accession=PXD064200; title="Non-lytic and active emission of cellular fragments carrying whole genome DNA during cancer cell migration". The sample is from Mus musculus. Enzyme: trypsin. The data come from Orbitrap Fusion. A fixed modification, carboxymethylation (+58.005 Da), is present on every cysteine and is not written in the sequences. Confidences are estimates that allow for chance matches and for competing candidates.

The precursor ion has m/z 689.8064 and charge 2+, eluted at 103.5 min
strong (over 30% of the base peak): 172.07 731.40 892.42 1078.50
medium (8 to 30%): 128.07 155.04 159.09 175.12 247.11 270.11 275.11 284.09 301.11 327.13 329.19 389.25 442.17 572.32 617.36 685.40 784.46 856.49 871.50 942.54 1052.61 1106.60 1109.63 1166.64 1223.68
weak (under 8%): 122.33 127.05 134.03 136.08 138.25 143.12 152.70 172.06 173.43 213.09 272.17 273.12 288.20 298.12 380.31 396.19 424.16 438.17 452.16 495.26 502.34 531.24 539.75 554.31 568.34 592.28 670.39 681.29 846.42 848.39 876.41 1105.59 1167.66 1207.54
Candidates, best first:
#1 GNEWCNS[+27.9949]LTIR (90%)
Share of listed intensity explained: 46% | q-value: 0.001
Interpreted peaks: y1 175.12 | y2 288.20 | y3 389.25 | y4 502.34 | y5 617.36 | y6 731.40 | y7 892.42 | y8 1078.50 | y8++ 539.75 | y9 1207.54 | b2 172.07 | b3 301.11 | y8-NH3++ 531.24 | b2-NH3 155.04 | b3-NH3 284.09 | a3 273.12 | prec-NH3++ 681.29 | W immonium 159.09